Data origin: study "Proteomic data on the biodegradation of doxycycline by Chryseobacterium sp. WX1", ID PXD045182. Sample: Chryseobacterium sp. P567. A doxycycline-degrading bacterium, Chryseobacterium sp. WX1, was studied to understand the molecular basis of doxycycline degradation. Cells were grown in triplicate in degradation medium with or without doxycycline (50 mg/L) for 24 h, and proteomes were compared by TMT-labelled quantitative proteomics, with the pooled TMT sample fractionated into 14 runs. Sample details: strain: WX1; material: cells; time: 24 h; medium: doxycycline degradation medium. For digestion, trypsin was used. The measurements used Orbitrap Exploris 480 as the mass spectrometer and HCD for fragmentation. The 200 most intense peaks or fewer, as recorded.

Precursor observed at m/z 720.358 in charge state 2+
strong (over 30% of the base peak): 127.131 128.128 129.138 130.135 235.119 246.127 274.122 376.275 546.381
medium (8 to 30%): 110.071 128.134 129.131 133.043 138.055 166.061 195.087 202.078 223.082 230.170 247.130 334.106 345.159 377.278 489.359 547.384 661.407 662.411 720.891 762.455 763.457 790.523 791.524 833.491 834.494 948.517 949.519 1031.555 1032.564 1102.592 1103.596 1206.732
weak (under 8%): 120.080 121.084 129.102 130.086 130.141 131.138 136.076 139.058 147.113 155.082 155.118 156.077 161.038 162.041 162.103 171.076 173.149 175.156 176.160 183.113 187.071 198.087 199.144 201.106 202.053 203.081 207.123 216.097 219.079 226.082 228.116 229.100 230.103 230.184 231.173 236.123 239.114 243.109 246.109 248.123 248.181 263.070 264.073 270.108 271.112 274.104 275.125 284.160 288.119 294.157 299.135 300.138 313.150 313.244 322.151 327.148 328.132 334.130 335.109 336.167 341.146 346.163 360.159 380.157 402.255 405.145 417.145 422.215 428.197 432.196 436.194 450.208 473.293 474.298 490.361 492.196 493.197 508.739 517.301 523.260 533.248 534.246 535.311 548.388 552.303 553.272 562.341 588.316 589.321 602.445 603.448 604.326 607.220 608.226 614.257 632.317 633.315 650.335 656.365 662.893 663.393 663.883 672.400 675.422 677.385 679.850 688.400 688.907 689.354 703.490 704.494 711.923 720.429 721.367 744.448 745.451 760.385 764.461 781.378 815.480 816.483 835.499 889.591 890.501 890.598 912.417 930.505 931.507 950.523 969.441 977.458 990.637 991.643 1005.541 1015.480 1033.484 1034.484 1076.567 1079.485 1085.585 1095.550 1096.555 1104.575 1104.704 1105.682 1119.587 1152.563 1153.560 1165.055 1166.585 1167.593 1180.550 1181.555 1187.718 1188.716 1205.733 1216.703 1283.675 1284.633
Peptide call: C(cam)IAM(ox)DATDGLK(tmt) (secure, 99%)
Modifications: carbamidomethylation on C1, oxidation on M4 and a TMT 6/10/11-plex tag on K11 | Chemical formula: C56[13C]4H103N14[15N]O21S2 | Share of listed intensity explained: 59% | Bond coverage: 9 of 10 | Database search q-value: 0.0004 | Measured neutral mass: 1438.701 Da | Order not shown by the fragments: C1-I2
Peak identities: 127.131 reporter, 128.128 reporter, 128.134 reporter, 129.131 reporter, 129.138 reporter, 130.135 reporter, 130.141 reporter, 131.138 reporter, 133.043 a1, 187.071 int. DA, 219.079 int. AM(ox), 230.170 cleaved tag, 231.173 cleaved tag M+1, 246.127 a2, 247.130 a2 M+1, 263.070 int. M(ox)D, 264.073 int. M(ox)D M+1, 270.108 int. DAT-H2O, 271.112 int. DAT-H2O M+1, 274.104 int. TDG, 274.122 b2, 275.125 b2 M+1, 288.119 int. DAT, 327.148 b3-H2O, 334.106 int. AM(ox)D, 335.109 int. AM(ox)D M+1, 345.159 b3, 346.163 b3 M+1, 376.275 y1, 377.278 y1 M+1, 405.145 int. AM(ox)DA, 428.197 b4-CH4SO, 489.359 y2, 490.361 y2 M+1, 492.196 b4, 493.197 b4 M+1, 546.381 y3, 547.384 y3 M+1, 548.388 y3 M+2, 607.220 b5, 608.226 b5 M+1, 614.257 b6-CH4SO, 661.407 y4, 662.411 y4 M+1, 744.448 y5-H2O, 745.451 y5-H2O M+1, 762.455 y5, 763.457 y5 M+1, 764.461 y5 M+2, 815.480 y6-H2O, 816.483 y6-H2O M+1, 833.491 y6, 834.494 y6 M+1, 835.499 y6 M+2, 930.505 y7-H2O, 931.507 y7-H2O M+1, 948.517 y7, 1031.555 y8-CH4SO, 1095.550 y8, 1102.592 y9-CH4SO, 1166.585 y9